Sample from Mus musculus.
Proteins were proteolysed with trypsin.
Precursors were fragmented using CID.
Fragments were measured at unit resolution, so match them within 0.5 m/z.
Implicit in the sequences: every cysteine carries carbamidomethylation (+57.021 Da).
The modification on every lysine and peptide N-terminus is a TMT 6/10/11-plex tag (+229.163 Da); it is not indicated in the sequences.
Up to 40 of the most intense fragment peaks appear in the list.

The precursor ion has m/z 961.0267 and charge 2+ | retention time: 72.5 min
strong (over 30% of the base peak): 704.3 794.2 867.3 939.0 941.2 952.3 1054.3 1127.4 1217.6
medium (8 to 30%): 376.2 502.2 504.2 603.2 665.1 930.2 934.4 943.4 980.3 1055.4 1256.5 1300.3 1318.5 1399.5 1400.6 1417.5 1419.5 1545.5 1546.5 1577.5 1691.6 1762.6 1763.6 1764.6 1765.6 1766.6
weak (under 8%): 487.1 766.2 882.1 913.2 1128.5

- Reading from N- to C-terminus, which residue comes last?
  K, lysine.

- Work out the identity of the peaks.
  376.2 (y1+ +K), 504.2 (y2+ +Q), 603.2 (y3+ +V), 704.3 (y4+ +T), 867.3 (y5+ +Y), 980.3 (y6+ +L), 1127.4 (y7+ +F), 1256.5 (y8+ +E), 1419.5 (y9+ +Y), 1577.5 (y11+ +GT), 502.2 (b3+ +NGT), 665.1 (b4+ +Y), 794.2 (b5+ +E), 941.2 (b6+ +F), 1054.3 (b7+ +L), 1217.6 (b8+ +Y), 1318.5 (b9+ +T), 1417.5 (b10+ +V), 1545.5 (b11+ +Q), 487.1 (y2-NH3+), 1300.3 (b9-H2O+), 1399.5 (b10-H2O+), 766.2 (a5+), 913.2 (a6+), 952.3 (p-H2O++), 1055.4 (b7+ isotope), 1128.5 (y7+ isotope), 1546.5 (b11+ isotope)

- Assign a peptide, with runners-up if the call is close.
  * NGTYEFLYTVQK: almost certain, 99%

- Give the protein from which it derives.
  Tripartite motif-containing protein 2 (Trim2, Q9ESN6), residues 386 to 397 (not unique: other genes encoding it, 1).